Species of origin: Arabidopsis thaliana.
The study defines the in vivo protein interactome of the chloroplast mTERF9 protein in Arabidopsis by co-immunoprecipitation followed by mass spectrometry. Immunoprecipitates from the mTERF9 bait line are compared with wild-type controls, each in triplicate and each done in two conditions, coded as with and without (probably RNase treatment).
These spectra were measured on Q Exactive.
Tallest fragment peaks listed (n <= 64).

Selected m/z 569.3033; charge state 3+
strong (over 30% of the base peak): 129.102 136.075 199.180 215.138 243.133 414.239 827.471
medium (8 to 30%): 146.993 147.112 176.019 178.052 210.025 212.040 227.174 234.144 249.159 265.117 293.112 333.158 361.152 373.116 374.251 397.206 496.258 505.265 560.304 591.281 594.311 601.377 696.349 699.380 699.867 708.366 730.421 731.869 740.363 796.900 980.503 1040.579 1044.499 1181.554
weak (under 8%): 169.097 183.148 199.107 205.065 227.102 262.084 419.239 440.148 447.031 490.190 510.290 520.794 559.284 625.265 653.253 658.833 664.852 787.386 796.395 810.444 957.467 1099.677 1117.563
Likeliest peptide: ILYEM[Oxidation]GGVPENIARK (99%)
Molecular formula: C75H124N20O23S; Calculated monoisotopic mass: 1704.8869 Da; Explained intensity: 52%; Observed mass: 1704.888 Da; Order taken from the database: G6-V8, N11-I12, A13-R14
Assigned peaks:
129.10 → y1-18
136.08 → Imm-Y
147.11 → y1
199.11 → int PE-28
199.18 → a2
205.07 → int M[Oxidation]G
227.10 → int PE
227.17 → b2
262.08 → int M[Oxidation]GG
265.12 → int YE-28
293.11 → int YE
361.15 → int M[Oxidation]GGV
374.25 → y3
414.24 → y7^2
440.15 → int YEM[Oxidation]
520.79 → y10^2
594.31 → y11^2
601.38 → y5
658.83 → y12^2
708.37 → y13-64^2
730.42 → y6
740.36 → y13^2
796.90 → y14^2
810.44 → y7-17
827.47 → y7
1040.58 → y10